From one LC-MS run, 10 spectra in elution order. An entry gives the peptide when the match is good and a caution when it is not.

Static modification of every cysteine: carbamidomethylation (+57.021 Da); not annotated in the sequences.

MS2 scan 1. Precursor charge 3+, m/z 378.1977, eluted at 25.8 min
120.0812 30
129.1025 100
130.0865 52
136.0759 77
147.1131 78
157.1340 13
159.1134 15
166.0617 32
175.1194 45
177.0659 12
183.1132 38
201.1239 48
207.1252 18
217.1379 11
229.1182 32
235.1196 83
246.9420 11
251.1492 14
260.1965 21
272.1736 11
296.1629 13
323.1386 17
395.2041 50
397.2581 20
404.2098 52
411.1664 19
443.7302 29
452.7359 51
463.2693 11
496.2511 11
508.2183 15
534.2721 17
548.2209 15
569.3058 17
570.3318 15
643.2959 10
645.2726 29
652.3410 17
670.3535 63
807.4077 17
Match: LDPHTGDHIK
ID confidence: 99%
Also possible: none in contention
Molecular formula: C49H77N15O16
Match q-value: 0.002
Fragment ions:
120.0812 30 ?
129.1025 100 y1-H2O
130.0865 52 y1-NH3
136.0759 77 ?
147.1131 78 y1
157.1340 13 ?
159.1134 15 ?
166.0617 32 ?
175.1194 45 ?
177.0659 12 ?
183.1132 38 ?
201.1239 48 a2
207.1252 18 int(PH-CO)
217.1379 11 ?
229.1182 32 b2
235.1196 83 int(PH)
246.9420 11 ?
251.1492 14 int(HI)
260.1965 21 y2
272.1736 11 ?
296.1629 13 ?
323.1386 17 ?
395.2041 50 y7-H2O(2+)
397.2581 20 y3
404.2098 52 y7(2+)
411.1664 19 int(HTGD)
443.7302 29 y8-H2O(2+)
452.7359 51 y8(2+)
463.2693 11 ?
496.2511 11 ?
508.2183 15 int(PHTGD)
534.2721 17 ?
548.2209 15 ?
569.3058 17 y5
570.3318 15 ?
643.2959 10 ?
645.2726 29 int(PHTGDH)
652.3410 17 y6-H2O
670.3535 63 y6
807.4077 17 y7

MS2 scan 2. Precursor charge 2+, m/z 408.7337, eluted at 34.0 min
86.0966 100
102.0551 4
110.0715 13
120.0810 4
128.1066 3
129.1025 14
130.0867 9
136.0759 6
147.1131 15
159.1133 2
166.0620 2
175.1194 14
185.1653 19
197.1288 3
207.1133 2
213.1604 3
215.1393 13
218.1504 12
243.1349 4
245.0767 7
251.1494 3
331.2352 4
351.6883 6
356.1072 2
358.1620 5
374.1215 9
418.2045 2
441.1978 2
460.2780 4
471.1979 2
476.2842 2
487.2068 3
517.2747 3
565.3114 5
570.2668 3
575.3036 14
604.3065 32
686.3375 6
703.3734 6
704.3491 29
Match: LVSVNER
ID confidence: 85%
Also possible: none in contention
Molecular formula: C34H61N11O12
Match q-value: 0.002
Fragment ions:
86.0966 100 imm L/I
102.0551 4 imm E
110.0715 13 ?
120.0810 4 ?
128.1066 3 ?
129.1025 14 ?
130.0867 9 ?
136.0759 6 ?
147.1131 15 ?
159.1133 2 ?
166.0620 2 ?
175.1194 14 y1
185.1653 19 a2
197.1288 3 ?
207.1133 2 ?
213.1604 3 b2
215.1393 13 ?
218.1504 12 ?
243.1349 4 ?
245.0767 7 ?
251.1494 3 ?
331.2352 4 ?
351.6883 6 ?
356.1072 2 ?
358.1620 5 ?
374.1215 9 ?
418.2045 2 y3
441.1978 2 ?
460.2780 4 ?
471.1979 2 ?
476.2842 2 ?
487.2068 3 ?
517.2747 3 y4
565.3114 5 ?
570.2668 3 ?
575.3036 14 ?
604.3065 32 y5
686.3375 6 ?
703.3734 6 y6
704.3491 29 ?
Probable co-eluting peptide: IEDEIAK [z=2] - y1 147.1131, y2 218.1504, b2 243.1349, y3 331.2352, b3 358.1620, y4 460.2780, b4 487.2068, y5 575.3036, y6 704.3491

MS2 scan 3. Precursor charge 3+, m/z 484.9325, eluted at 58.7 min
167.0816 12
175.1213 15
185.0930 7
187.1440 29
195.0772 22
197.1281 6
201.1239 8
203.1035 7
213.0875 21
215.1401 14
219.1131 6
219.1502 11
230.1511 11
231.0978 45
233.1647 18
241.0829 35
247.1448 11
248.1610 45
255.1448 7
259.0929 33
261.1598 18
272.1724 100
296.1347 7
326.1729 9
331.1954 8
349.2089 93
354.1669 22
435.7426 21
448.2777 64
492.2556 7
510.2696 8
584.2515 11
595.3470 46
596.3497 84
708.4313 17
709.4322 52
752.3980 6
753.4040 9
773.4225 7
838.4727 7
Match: TGHLTISTGVVDPR
ID confidence: 65%
Also possible: none in contention
Fragment ions:
167.0816 12 ?
175.1213 15 y1
185.0930 7 ?
187.1440 29 ?
195.0772 22 ?
197.1281 6 ?
201.1239 8 ?
203.1035 7 ?
213.0875 21 ?
215.1401 14 ?
219.1131 6 ?
219.1502 11 ?
230.1511 11 ?
231.0978 45 ?
233.1647 18 ?
241.0829 35 ?
247.1448 11 ?
248.1610 45 ?
255.1448 7 y2-NH3
259.0929 33 ?
261.1598 18 ?
272.1724 100 y2
296.1347 7 b3
326.1729 9 ?
331.1954 8 ?
349.2089 93 ?
354.1669 22 ?
435.7426 21 ?
448.2777 64 ?
492.2556 7 b5-H2O
510.2696 8 b5
584.2515 11 ?
595.3470 46 ?
596.3497 84 ?
708.4313 17 ?
709.4322 52 ?
752.3980 6 ?
753.4040 9 ?
773.4225 7 ?
838.4727 7 ?
Probable co-eluting peptide: EELFVTTK [z=2] - y2 248.1610, b2 259.0929, y3 349.2089, y4 448.2777, y5 595.3470, y6 708.4313

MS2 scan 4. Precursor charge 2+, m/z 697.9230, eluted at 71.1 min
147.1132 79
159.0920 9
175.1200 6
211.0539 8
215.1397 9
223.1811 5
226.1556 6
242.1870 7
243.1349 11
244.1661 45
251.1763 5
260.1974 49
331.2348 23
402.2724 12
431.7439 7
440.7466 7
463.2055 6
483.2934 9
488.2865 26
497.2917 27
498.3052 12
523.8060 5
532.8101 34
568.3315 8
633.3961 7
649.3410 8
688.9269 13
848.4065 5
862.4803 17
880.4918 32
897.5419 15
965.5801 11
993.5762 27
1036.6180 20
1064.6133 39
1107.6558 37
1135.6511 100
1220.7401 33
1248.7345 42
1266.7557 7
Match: ELVRPTPSLAALK
ID confidence: 99%
Also possible: none in contention
Molecular formula: C63H111N17O18
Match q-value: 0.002
Fragment ions:
147.1132 79 y1
159.0920 9 ?
175.1200 6 ?
211.0539 8 ?
215.1397 9 a2
223.1811 5 ?
226.1556 6 ?
242.1870 7 y2-H2O
243.1349 11 b2
244.1661 45 ?
251.1763 5 ?
260.1974 49 y2
331.2348 23 y3
402.2724 12 y4
431.7439 7 b8-H2O(2+)
440.7466 7 b8(2+)
463.2055 6 ?
483.2934 9 ?
488.2865 26 b9-H2O(2+)
497.2917 27 b9(2+)
498.3052 12 b4
523.8060 5 b10-H2O(2+)
532.8101 34 b10(2+)
568.3315 8 b11(2+)
633.3961 7 ?
649.3410 8 ?
688.9269 13 ?
848.4065 5 ?
862.4803 17 b8-H2O
880.4918 32 b8
897.5419 15 y9
965.5801 11 a9
993.5762 27 b9
1036.6180 20 y10-NH3
1064.6133 39 b10
1107.6558 37 a11
1135.6511 100 b11
1220.7401 33 a12
1248.7345 42 b12
1266.7557 7 ?

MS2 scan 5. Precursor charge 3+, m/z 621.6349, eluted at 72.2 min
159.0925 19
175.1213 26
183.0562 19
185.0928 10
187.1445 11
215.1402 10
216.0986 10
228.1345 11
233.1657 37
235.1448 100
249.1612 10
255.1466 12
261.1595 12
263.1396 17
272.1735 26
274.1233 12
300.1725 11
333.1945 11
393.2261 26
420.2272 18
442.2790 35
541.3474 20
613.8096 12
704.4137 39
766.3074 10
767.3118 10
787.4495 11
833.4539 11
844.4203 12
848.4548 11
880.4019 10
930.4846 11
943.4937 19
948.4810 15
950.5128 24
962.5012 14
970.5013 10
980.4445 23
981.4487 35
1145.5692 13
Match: no reliable match

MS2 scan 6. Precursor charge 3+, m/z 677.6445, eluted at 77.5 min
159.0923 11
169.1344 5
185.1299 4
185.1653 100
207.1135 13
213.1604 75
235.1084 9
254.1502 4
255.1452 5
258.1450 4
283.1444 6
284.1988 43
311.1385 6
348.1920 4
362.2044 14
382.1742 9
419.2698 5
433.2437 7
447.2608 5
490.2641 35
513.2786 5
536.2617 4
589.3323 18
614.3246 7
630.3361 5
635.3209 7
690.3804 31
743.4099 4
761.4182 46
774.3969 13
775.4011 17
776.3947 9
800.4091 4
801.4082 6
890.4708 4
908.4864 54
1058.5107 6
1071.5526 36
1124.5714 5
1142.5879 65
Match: unassigned
A peptide near this m/z would explain some peaks: VIAYFATVGASQK [z=2] - b2 213.1604, b3 284.1988, y3 362.2044, y4 433.2437, b4 447.2608, y5 490.2641, y6 589.3323, y7 690.3804, y8 761.4182, y9 908.4864, y10 1071.5526, y11 1142.5879

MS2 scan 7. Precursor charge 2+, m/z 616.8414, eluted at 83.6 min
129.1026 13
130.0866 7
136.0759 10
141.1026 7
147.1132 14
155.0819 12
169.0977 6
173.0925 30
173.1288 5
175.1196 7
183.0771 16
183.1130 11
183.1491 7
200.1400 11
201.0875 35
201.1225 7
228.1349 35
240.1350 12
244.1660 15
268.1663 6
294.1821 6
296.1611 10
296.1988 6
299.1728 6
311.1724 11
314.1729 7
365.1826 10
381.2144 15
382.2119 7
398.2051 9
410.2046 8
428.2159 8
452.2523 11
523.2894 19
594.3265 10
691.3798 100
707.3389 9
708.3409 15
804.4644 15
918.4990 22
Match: KGNEIPSVNFK
ID confidence: 80%
Also possible: none in contention
Fragment ions:
129.1026 13 y1-H2O
130.0866 7 y1-NH3
136.0759 10 ?
141.1026 7 ?
147.1132 14 y1
155.0819 12 ?
169.0977 6 b2-NH3
173.0925 30 ?
173.1288 5 ?
175.1196 7 ?
183.0771 16 ?
183.1130 11 ?
183.1491 7 ?
200.1400 11 ?
201.0875 35 ?
201.1225 7 ?
228.1349 35 ?
240.1350 12 ?
244.1660 15 ?
268.1663 6 ?
294.1821 6 y2
296.1611 10 ?
296.1988 6 ?
299.1728 6 ?
311.1724 11 b6-H2O(2+)
314.1729 7 ?
365.1826 10 ?
381.2144 15 ?
382.2119 7 ?
398.2051 9 int(PSVN)
410.2046 8 ?
428.2159 8 ?
452.2523 11 ?
523.2894 19 ?
594.3265 10 y5
691.3798 100 y6
707.3389 9 ?
708.3409 15 ?
804.4644 15 y7
918.4990 22 ?

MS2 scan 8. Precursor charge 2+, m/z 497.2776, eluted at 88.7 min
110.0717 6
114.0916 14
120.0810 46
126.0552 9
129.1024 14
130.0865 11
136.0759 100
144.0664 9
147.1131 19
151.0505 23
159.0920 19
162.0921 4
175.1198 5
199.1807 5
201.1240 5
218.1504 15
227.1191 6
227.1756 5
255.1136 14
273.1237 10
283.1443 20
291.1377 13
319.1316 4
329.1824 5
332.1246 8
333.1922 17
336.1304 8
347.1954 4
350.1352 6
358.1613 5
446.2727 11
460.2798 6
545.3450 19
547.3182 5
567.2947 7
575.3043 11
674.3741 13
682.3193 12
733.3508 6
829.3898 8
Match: unknown

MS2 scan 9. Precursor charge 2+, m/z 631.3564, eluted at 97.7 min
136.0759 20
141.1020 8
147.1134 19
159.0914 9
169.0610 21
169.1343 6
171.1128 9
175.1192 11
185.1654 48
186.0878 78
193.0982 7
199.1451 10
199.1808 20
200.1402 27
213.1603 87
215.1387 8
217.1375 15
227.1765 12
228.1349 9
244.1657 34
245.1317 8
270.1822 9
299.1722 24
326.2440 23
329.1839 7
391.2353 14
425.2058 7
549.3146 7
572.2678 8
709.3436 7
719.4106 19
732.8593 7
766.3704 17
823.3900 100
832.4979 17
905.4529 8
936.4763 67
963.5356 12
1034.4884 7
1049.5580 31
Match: GQIMIGSALFPK
ID confidence: 90%
Also possible: none in contention
Molecular formula: C58H96N14O15S
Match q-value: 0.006
Fragment ions:
136.0759 20 ?
141.1020 8 ?
147.1134 19 y1
159.0914 9 ?
169.0610 21 b2-NH3
169.1343 6 ?
171.1128 9 ?
175.1192 11 ?
185.1654 48 ?
186.0878 78 b2
193.0982 7 ?
199.1451 10 ?
199.1808 20 ?
200.1402 27 ?
213.1603 87 ?
215.1387 8 ?
217.1375 15 ?
227.1765 12 ?
228.1349 9 ?
244.1657 34 y2
245.1317 8 ?
270.1822 9 ?
299.1722 24 b3
326.2440 23 ?
329.1839 7 int(IGSA)
391.2353 14 y3
425.2058 7 ?
549.3146 7 ?
572.2678 8 ?
709.3436 7 ?
719.4106 19 y7
732.8593 7 ?
766.3704 17 ?
823.3900 100 ?
832.4979 17 y8
905.4529 8 ?
936.4763 67 ?
963.5356 12 y9
1034.4884 7 ?
1049.5580 31 ?
Probable co-eluting peptide: VLILGGCGFIGR [z=2] - y1 175.1192, b2 213.1603, b3 326.2440, y5 549.3146, y6 709.3436, y7 766.3704, y8 823.3900, y9 936.4763, y10 1049.5580

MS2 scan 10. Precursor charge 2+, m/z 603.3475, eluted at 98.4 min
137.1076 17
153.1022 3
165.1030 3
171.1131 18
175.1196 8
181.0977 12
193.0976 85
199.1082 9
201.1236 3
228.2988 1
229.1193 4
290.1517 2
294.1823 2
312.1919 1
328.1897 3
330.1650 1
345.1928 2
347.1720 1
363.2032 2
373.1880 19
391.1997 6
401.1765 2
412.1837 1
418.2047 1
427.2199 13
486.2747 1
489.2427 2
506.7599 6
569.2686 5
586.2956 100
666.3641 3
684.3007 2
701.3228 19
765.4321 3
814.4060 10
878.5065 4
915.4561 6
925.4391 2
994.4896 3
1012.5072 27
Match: DIVLVTINYR
ID confidence: 35%
Also possible: DLVLVTINYR (35%)
Leucine and isoleucine cannot be told apart here.
Fragment ions for the leading candidate:
137.1076 17 ?
153.1022 3 ?
165.1030 3 ?
171.1131 18 ?
175.1196 8 y1
181.0977 12 ?
193.0976 85 ?
199.1082 9 ?
201.1236 3 a2
228.2988 1 ?
229.1193 4 b2
290.1517 2 ?
294.1823 2 ?
312.1919 1 ?
328.1897 3 b3
330.1650 1 ?
345.1928 2 ?
347.1720 1 ?
363.2032 2 ?
373.1880 19 ?
391.1997 6 ?
401.1765 2 ?
412.1837 1 ?
418.2047 1 ?
427.2199 13 ?
486.2747 1 ?
489.2427 2 ?
506.7599 6 ?
569.2686 5 ?
586.2956 100 ?
666.3641 3 y5
684.3007 2 ?
701.3228 19 ?
765.4321 3 y6
814.4060 10 ?
878.5065 4 y7
915.4561 6 ?
925.4391 2 ?
994.4896 3 ?
1012.5072 27 ?

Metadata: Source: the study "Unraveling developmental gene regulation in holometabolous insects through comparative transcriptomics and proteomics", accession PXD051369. Sample: Bombyx mori. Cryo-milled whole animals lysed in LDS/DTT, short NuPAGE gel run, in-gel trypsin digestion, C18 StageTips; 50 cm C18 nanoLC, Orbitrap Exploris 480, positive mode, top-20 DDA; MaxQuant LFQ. Enzymatic digestion was performed using trypsin. Spectra were acquired by HCD fragmentation; the instrument was Orbitrap Exploris 480.